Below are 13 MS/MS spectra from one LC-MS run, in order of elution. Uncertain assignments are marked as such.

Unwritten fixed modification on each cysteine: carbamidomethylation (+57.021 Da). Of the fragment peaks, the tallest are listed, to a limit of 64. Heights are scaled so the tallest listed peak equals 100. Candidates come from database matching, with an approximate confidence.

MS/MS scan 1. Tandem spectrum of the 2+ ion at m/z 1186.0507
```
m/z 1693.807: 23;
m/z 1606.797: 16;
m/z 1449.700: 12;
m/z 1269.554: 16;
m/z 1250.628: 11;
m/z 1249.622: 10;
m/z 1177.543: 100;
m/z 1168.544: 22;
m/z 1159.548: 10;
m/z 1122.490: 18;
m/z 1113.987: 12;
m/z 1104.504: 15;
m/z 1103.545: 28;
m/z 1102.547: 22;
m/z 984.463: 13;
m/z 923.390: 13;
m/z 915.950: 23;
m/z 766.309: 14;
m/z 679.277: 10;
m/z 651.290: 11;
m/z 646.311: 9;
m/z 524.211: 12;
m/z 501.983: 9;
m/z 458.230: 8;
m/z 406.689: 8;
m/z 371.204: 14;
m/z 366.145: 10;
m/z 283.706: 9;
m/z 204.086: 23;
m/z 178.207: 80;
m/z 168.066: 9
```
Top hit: ETSSHHSGVAEFPSSGKTSSHSK, probability 90%
Mods: none; Backbone bonds with an ion: 8 of 22
Peaks accounted for: {"1177.543": "precursor-NH3^2", "1103.545": "y11 isotope", "1102.547": "y11", "1122.490": "b11", "1269.554": "b12", "1104.504": "b22-NH3^2", "766.309": "b7", "371.204": "y3", "524.211": "b5-H2O", "1449.700": "y14", "1250.628": "y12 isotope", "679.277": "b6", "1249.622": "y12", "646.311": "y6", "458.230": "y4"}

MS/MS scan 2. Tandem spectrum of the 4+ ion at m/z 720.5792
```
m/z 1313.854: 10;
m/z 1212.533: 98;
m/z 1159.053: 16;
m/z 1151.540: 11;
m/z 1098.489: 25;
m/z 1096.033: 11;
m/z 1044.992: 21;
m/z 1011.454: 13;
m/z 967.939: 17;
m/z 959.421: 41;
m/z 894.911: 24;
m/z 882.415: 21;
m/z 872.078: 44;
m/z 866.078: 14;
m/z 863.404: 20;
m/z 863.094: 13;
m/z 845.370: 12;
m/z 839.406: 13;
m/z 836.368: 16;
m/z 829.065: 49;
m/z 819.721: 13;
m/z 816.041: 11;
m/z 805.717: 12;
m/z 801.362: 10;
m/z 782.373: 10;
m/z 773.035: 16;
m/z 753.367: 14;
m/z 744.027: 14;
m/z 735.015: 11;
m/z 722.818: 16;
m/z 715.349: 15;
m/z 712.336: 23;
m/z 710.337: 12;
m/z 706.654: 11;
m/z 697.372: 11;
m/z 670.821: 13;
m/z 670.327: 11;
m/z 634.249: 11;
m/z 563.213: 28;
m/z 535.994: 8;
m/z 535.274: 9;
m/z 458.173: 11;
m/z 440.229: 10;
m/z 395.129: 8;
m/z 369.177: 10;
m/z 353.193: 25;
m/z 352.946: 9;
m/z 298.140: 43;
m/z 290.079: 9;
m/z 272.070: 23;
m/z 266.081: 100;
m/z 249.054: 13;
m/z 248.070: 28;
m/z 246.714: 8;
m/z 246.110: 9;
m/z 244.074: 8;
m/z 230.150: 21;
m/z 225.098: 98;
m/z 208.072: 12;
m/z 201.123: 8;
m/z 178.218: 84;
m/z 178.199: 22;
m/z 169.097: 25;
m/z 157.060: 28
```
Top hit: SHKSYSCQVTHEGSTVEKTVAPAECS, probability 90%
Mods: only the fixed ones; Backbone bonds with an ion: 11 of 25
Peaks accounted for: {"266.081": "y2", "225.098": "b2", "829.065": "b23^3", "872.078": "b24^3", "298.140": "internal PAE", "959.421": "b17^2", "248.070": "y2-H2O", "563.213": "y5", "353.193": "b3", "894.911": "b16^2", "722.818": "b12^2", "1159.053": "b21^2", "836.368": "b15-H2O^2", "773.035": "b21^3", "845.370": "b15^2", "458.173": "internal PAEC", "634.249": "y6", "369.177": "internal APAE", "440.229": "b4", "246.110": "internal GST"}
Apparently also in the isolation window: TKNSEEFAAAMSR (2+), giving b2 230.150, y7 753.367, y8 882.415, y9 1011.454, y10 1098.489, y11 1212.533

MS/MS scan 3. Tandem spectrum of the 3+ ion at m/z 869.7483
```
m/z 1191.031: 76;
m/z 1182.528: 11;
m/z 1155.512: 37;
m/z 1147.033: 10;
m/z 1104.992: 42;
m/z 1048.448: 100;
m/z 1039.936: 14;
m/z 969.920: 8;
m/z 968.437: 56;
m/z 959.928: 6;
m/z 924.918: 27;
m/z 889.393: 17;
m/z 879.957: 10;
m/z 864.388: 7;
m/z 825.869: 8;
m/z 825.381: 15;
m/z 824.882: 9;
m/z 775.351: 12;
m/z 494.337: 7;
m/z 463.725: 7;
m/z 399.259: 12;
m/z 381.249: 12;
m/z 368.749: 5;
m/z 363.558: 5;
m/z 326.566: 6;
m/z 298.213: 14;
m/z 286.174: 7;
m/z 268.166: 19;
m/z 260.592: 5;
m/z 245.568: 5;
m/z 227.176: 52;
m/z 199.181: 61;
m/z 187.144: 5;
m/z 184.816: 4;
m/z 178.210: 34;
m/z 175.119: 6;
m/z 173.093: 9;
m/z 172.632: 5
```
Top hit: LLATLCSAEVCQCAEGKCPRQR, probability 90%
Mods: only the fixed ones; Backbone bonds with an ion: 10 of 21
Peaks accounted for: {"1048.448": "y17^2", "1191.031": "y20^2", "199.181": "a2", "968.437": "y16^2", "227.176": "b2", "1104.992": "y18^2", "1155.512": "y19^2", "924.918": "y15^2", "268.166": "internal LAT-H2O", "889.393": "y14^2", "825.381": "y13^2 isotope", "1039.936": "y17-NH3^2", "298.213": "b3", "381.249": "b4-H2O", "399.259": "b4", "775.351": "y12^2", "1182.528": "y20-NH3^2", "173.093": "internal AT", "824.882": "y13^2", "494.337": "b5-H2O", "286.174": "internal LAT", "959.928": "y16-NH3^2", "175.119": "y1"}

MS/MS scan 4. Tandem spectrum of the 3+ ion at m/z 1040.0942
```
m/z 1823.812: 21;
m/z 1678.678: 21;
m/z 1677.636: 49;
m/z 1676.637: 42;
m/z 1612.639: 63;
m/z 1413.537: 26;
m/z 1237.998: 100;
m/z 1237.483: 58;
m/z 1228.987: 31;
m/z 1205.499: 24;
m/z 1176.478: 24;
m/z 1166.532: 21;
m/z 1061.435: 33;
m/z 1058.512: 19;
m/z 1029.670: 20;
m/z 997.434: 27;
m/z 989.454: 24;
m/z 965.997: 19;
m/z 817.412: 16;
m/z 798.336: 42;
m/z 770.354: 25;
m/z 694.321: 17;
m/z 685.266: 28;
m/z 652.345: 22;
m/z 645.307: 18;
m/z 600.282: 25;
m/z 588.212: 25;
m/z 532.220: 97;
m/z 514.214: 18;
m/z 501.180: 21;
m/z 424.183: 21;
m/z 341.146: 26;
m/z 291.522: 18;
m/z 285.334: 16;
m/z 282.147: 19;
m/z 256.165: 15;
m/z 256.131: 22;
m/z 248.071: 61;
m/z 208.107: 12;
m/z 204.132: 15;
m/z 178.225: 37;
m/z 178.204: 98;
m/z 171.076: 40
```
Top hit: SCVNAIPDQCSPLPCNEDGYM(+15.99)SCKDGK, probability 90%
Mods: oxidation on M21; Backbone bonds with an ion: 8 of 26
Peaks accounted for: {"532.220": "b5", "1612.639": "y14-CH4SO", "248.071": "b2", "1237.483": "y21^2", "1677.636": "y14 isotope", "1676.637": "y14", "1061.435": "y9", "1228.987": "y21-NH3^2", "685.266": "internal PDQCSP", "341.146": "internal PDQ", "588.212": "internal PDQCS", "1205.499": "y21-CH4SO^2", "1176.478": "y10", "501.180": "internal PDQC", "514.214": "b5-H2O", "645.307": "b6", "694.321": "y6", "204.132": "y2"}

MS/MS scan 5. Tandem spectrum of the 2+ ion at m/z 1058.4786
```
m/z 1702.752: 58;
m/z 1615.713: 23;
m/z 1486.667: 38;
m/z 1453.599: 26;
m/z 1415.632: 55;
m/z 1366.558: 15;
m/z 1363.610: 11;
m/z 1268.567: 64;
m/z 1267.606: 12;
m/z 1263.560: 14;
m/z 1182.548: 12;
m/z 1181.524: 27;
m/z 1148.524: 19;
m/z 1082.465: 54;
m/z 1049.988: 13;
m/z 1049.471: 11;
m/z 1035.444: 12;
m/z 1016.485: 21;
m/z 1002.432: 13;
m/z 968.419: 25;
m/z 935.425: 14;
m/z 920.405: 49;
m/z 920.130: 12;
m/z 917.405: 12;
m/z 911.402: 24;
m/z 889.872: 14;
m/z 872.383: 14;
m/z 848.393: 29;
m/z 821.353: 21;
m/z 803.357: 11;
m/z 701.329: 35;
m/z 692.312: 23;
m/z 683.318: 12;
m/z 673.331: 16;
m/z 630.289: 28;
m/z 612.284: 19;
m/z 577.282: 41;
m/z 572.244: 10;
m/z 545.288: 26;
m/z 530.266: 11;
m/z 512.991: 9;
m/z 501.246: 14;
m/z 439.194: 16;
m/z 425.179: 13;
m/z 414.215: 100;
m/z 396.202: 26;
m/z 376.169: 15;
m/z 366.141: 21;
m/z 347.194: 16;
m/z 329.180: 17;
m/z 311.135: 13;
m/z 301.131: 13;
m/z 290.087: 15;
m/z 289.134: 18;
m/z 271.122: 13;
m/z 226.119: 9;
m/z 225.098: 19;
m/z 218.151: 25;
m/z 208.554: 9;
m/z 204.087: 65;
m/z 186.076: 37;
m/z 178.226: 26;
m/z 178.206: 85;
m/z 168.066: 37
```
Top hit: LYHSEAFSVNFEDTEEAK, probability 99%
Mods: none; Backbone bonds with an ion: 14 of 17
Peaks accounted for: {"414.215": "b3", "1268.567": "y11", "1702.752": "y15", "1415.632": "y12", "1082.465": "y9", "920.405": "y16^2", "577.282": "y5", "1486.667": "y13", "701.329": "b6", "848.393": "b7", "630.289": "b5", "1181.524": "y10", "396.202": "b3-H2O", "968.419": "y8", "218.151": "y2", "911.402": "y16-H2O^2", "1615.713": "y14", "692.312": "y6", "821.353": "y7", "1016.485": "b9-H2O", "225.098": "internal HS", "612.284": "b5-H2O", "1148.524": "b10", "329.180": "y3-H2O", "347.194": "y3", "673.331": "a6", "935.425": "b8", "501.246": "b4", "301.131": "internal YH", "425.179": "internal HSEA", "917.405": "b8-H2O", "683.318": "b6-H2O", "1049.471": "precursor-H2O^2"}

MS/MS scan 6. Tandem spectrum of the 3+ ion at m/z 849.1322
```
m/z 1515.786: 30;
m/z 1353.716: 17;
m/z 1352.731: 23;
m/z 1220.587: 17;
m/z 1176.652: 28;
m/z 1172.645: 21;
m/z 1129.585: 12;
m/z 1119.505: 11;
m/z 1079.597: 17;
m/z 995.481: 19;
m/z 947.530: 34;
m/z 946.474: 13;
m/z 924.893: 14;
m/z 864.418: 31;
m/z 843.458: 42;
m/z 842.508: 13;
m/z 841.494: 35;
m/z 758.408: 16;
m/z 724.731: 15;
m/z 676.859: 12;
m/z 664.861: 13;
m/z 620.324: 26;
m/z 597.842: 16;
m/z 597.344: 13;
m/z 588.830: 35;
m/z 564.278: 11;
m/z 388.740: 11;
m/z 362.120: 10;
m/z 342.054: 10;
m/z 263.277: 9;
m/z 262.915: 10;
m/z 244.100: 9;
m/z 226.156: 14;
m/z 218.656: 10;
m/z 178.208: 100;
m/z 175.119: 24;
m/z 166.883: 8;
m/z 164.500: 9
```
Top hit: GVAMHRPDVYLLPPAREQLNLR, probability 90%
Mods: none; Backbone bonds with an ion: 6 of 21
Peaks accounted for: {"843.458": "precursor-NH3^3", "841.494": "y14^2", "588.830": "y10-NH3^2", "947.530": "y16^2", "864.418": "b8", "1176.652": "y10-NH3", "620.324": "b11^2", "175.119": "y1", "1352.731": "b12", "1079.597": "y9-NH3", "597.842": "y10^2 isotope", "946.474": "b9-NH3", "597.344": "y10^2", "676.859": "b12^2", "1129.585": "b20^2"}

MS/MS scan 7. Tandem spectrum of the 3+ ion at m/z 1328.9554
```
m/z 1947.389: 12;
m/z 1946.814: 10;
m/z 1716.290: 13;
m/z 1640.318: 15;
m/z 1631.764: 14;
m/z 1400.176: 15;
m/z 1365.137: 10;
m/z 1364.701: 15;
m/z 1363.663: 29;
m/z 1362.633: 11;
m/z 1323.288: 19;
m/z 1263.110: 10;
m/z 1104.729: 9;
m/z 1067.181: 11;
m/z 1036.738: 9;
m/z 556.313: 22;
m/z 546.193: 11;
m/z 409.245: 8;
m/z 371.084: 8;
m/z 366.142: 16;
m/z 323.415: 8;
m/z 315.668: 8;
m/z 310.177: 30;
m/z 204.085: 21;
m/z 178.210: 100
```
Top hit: CAEGQCPSLQKPSGQLRQEELQTTACEAGVDFVYK, probability 60%
Peaks accounted for: {"310.177": "y2", "1363.663": "y24^2", "556.313": "y4", "1323.288": "precursor-NH3^3", "1640.318": "y29^2", "546.193": "b5", "1263.110": "b22^2", "409.245": "y3"}

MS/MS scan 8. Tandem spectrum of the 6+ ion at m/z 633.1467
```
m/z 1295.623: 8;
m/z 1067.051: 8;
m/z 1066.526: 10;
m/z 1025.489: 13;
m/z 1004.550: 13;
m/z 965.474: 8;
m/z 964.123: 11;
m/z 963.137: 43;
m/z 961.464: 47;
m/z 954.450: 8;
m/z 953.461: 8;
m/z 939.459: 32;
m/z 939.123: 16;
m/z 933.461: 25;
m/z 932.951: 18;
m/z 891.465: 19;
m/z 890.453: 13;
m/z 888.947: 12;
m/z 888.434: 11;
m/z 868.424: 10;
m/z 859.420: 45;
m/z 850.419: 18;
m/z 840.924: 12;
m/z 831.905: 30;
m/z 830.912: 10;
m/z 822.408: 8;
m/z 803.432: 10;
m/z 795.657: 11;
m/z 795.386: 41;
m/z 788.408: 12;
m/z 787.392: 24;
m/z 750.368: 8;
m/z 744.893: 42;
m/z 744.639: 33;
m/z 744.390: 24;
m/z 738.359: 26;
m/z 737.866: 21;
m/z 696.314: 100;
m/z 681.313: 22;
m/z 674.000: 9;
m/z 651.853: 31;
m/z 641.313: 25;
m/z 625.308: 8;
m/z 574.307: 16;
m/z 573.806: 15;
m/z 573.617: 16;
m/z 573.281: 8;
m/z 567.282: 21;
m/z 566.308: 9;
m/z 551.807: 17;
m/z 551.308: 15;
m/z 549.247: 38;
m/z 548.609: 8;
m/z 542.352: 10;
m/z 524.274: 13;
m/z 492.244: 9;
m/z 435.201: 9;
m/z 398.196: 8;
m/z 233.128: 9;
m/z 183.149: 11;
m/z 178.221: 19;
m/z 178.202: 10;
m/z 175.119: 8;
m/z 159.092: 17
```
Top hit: ITCHKPDVSHGEIVSGFGPIYNYKDAIVFNCQK, probability 90%
Mods: only the fixed ones; Backbone bonds with an ion: 15 of 32
Peaks accounted for: {"696.314": "y5", "961.464": "b18^2", "859.420": "b16^2", "795.386": "y6", "549.247": "y4", "939.459": "b25^3 isotope", "831.905": "y13^2", "933.461": "b8-H2O", "641.313": "b18^3", "787.392": "b14^2", "681.313": "b12^2", "737.866": "b13^2", "850.419": "b16-H2O^2", "932.951": "b17^2", "939.123": "b25^3", "573.617": "b16^3 isotope", "888.434": "y14^2", "1066.526": "b20^2", "830.912": "b15^2", "435.201": "y3", "492.244": "b13^3", "965.474": "y16^2", "573.281": "b16^3", "750.368": "y12^2", "822.408": "b15-NH3^2", "398.196": "y6^2"}

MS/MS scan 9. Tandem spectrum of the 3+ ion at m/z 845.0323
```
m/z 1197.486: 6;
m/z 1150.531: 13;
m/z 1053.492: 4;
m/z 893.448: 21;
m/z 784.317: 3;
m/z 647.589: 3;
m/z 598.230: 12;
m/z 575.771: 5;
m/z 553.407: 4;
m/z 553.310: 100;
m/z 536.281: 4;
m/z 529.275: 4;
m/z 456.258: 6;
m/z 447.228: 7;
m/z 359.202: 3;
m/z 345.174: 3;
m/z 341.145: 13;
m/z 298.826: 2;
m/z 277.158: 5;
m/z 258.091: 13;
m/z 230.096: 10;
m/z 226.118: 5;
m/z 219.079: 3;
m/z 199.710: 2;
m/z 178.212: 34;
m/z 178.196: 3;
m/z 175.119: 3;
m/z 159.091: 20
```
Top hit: MSTGMDSLASTDWPCPQDPPPSR, probability 90%
Mods: only the fixed ones; Backbone bonds with an ion: 9 of 22; Species: Macaca mulatta
Peaks accounted for: {"553.310": "y5", "893.448": "y8", "159.091": "W immonium", "341.145": "internal PQD", "258.091": "internal PC", "1150.531": "y10", "598.230": "internal PCPQD", "230.096": "internal PC-CO", "447.228": "y8^2", "1197.486": "b12", "456.258": "y4", "226.118": "internal PQ", "277.158": "y5^2", "575.771": "y10^2", "1053.492": "y9", "536.281": "y5-NH3", "359.202": "y3", "175.119": "y1", "219.079": "b2"}

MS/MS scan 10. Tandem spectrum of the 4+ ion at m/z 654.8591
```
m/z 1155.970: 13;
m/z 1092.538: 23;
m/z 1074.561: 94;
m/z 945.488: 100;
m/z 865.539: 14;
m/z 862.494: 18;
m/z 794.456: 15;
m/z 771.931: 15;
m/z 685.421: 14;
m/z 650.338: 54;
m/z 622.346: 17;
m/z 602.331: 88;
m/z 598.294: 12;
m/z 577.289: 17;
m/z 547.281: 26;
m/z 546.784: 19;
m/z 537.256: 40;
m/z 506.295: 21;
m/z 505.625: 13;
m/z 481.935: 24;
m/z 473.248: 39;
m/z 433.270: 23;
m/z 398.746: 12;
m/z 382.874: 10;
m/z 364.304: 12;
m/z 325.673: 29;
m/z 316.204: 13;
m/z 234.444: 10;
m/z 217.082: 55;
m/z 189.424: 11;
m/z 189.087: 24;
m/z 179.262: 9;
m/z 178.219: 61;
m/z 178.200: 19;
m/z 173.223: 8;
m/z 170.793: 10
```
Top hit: DRQHLPLIKMNPVPDLFPPNFK, probability 90%
Mods: none; Backbone bonds with an ion: 6 of 21
Peaks accounted for: {"1074.561": "y9", "602.331": "y5", "650.338": "b5", "537.256": "b4", "325.673": "b5^2", "481.935": "b12^3", "862.494": "y7", "622.346": "a5", "771.931": "b13^2"}

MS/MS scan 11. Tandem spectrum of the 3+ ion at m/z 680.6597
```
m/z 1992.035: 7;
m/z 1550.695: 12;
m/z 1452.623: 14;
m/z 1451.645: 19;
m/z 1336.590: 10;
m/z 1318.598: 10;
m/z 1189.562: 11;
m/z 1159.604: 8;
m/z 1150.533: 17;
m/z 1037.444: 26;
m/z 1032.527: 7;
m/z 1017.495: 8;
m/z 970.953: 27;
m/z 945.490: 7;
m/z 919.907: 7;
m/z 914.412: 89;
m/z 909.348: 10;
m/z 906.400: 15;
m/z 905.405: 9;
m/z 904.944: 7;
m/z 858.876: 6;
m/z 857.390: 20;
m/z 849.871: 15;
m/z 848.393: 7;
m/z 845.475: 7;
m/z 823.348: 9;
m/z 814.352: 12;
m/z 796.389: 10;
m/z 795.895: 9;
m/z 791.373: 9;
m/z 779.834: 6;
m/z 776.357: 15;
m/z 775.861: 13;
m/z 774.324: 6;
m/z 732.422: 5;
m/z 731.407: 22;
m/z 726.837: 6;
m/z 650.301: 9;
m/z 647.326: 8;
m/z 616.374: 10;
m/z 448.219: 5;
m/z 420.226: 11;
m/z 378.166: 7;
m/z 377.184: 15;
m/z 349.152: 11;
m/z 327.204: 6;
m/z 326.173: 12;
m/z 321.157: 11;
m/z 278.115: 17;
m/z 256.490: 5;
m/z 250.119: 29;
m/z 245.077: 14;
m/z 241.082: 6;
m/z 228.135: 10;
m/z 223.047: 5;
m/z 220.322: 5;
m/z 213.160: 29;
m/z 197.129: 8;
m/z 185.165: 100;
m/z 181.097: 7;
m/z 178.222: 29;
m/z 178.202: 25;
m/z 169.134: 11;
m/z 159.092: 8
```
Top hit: VLNYVDWIKKEMEEED, probability 99%
Mods: none; Backbone bonds with an ion: 9 of 15
Peaks accounted for: {"185.165": "a2", "914.412": "y14^2", "250.119": "internal NY-CO", "213.160": "b2", "970.953": "y15^2", "1037.444": "y8", "857.390": "y13^2", "1451.645": "y11", "1150.533": "y9", "278.115": "internal NY", "377.184": "internal NYV", "776.357": "y12^2 isotope", "245.077": "y2-H2O", "775.861": "y12^2", "1550.695": "y12", "1336.590": "y10", "1318.598": "y10-H2O", "909.348": "y7", "228.135": "internal LN", "905.405": "y14-H2O^2", "159.092": "W immonium", "848.393": "y13-H2O^2", "378.166": "internal YVD", "327.204": "b3"}

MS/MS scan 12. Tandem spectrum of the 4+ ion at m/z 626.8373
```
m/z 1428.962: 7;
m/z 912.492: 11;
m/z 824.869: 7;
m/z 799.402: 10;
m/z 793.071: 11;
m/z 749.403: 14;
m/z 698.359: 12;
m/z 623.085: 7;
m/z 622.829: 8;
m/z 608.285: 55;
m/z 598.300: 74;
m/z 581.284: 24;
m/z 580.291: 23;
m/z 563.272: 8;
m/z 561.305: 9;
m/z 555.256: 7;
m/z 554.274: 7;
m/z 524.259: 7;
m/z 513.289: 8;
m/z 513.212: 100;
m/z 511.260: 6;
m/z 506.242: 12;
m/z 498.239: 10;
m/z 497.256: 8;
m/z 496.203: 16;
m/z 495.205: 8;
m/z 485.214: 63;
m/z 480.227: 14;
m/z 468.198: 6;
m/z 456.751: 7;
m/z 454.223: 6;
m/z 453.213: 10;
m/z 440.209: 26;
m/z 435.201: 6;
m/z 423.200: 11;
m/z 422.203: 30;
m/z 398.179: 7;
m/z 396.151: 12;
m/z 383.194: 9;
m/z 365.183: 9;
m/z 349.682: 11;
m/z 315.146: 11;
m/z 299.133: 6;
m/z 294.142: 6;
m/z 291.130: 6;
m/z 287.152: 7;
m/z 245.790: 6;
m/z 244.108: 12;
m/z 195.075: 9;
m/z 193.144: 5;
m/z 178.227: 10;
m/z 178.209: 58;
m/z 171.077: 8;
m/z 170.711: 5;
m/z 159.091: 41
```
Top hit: KMLEEIMKYEALILTHDASIR, probability 90%
Mods: none; Backbone bonds with an ion: 5 of 20
Peaks accounted for: {"698.359": "y6", "912.492": "y8", "349.682": "y6^2", "799.402": "y7", "561.305": "y5", "513.289": "y9^2", "456.751": "y8^2"}

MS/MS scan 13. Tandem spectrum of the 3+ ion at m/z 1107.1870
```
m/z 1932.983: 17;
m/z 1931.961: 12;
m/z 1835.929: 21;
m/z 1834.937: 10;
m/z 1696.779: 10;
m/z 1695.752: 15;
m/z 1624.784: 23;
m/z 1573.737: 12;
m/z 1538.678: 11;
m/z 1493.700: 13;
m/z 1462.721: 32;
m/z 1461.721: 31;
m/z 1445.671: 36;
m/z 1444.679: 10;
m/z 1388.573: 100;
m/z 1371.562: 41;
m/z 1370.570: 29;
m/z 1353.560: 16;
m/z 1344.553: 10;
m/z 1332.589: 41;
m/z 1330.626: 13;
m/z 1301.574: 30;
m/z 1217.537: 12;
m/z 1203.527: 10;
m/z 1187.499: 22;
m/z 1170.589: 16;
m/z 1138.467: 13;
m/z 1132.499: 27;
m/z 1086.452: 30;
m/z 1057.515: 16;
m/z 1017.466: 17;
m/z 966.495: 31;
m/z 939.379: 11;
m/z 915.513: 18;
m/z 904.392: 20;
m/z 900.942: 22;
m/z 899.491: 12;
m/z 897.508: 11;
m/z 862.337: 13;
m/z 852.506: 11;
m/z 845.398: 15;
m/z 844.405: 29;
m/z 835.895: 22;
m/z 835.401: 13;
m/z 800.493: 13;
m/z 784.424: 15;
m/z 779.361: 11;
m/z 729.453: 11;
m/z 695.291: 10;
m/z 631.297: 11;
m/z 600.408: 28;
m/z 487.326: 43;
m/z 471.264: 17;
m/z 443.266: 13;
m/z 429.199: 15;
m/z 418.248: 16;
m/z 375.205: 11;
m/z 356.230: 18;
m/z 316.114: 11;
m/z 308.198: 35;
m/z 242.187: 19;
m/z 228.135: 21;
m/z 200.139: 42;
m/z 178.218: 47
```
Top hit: AKFASNCCFTNSPPLYCGSEIDAELKNIL, probability 99%
Mods: only the fixed ones; Backbone bonds with an ion: 15 of 28; Species: Macaca mulatta
Peaks accounted for: {"1388.573": "b12", "487.326": "y4", "200.139": "b2", "1371.562": "b12-NH3", "308.198": "internal PPL", "1462.721": "y13 isotope", "966.495": "y17^2", "1461.721": "y13", "1086.452": "b9", "1370.570": "b12-H2O", "600.408": "y5", "1624.784": "y14", "1187.499": "b10", "228.135": "internal NI", "1835.929": "y16 isotope", "242.187": "internal LK", "356.230": "y6-H2O^2", "915.513": "y8", "471.264": "internal PPLY", "418.248": "b4", "429.199": "internal EIDA", "1695.752": "b15", "800.493": "y7", "1931.961": "y17", "897.508": "y8-H2O", "316.114": "internal DAE", "939.379": "b8", "779.361": "b7", "729.453": "y6", "1834.937": "y16", "1444.679": "y13-NH3"}

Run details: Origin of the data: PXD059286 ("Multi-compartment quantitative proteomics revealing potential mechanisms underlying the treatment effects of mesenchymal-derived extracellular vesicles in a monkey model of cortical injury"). The sample material stems from Macaca mulatta. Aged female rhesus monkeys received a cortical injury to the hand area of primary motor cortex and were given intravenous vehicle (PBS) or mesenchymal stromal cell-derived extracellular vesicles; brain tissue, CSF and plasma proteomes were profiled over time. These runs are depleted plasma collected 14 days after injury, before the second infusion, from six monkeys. Sample conditions: material: depleted plasma; health: cortical injury of primary motor cortex; time: 14 days after injury (before second infusion). The peptides come from proteins digested with trypsin. Instrument: Orbitrap Fusion Lumos; fragmentation: HCD.